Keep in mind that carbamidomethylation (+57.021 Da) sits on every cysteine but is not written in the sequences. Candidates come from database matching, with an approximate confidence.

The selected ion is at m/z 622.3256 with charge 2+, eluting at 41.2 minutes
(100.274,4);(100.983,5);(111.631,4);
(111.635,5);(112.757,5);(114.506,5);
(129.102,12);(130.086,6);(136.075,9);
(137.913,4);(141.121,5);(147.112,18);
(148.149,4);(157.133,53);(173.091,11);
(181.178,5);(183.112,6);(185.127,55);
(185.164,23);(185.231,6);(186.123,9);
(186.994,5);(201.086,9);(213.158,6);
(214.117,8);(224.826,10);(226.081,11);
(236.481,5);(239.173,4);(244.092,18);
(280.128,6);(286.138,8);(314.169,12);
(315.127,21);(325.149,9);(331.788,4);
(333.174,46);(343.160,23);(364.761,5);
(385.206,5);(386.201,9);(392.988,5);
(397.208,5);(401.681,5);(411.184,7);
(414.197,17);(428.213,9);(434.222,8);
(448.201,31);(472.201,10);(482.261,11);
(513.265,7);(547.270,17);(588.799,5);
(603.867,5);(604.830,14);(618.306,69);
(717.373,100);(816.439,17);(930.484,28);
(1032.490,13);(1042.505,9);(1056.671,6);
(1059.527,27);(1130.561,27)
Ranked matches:
1. IAENVVAVDGEK | 90%
PTMs: none
Elemental formula: C53H90N14O20
Mass error: -7.2 ppm
Explained intensity: 74%
Bonds covered: 10 of 11
Precursor neutral mass: 1242.637 Da
Identified fragments: 147.112 y1+ +K, 333.174 y3+ +GE, 448.201 y4+ +D, 547.270 y5+ +V, 618.306 y6+ +A, 717.373 y7+ +V, 816.439 y8+ +V, 930.484 y9+ +N, 1059.527 y10+ +E, 1130.561 y11+ +A, 185.127 b2+ +IA, 314.169 b3+ +E, 428.213 b4+ +N, 129.102 y1-H2O+, 130.086 y1-NH3+, 1042.505 y10-NH3+, 411.184 b4-NH3+, 157.133 a2+, 173.091 internal-AE-CO, 186.123 internal-NV-CO, 201.086 internal-AE, 214.117 internal-NV, 226.081 internal-EN-H2O, 244.092 internal-EN, 286.138 internal-AVD, 315.127 internal-AEN, 325.149 internal-ENV-H2O, 343.160 internal-ENV, 385.206 internal-VAVD, 414.197 internal-AENV

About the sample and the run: Experimental condition: organism: Arabidopsis thaliana; strain: Col-0; material: purified chloroplasts from rosette leaves; time: about 9 weeks after sowing; medium: potting mix, short day (10 h light); extract: PreOmics iST lysis, S-trap tryptic digest. The protease here was trypsin. Fragmentation by HCD; spectra measured on Q Exactive HF.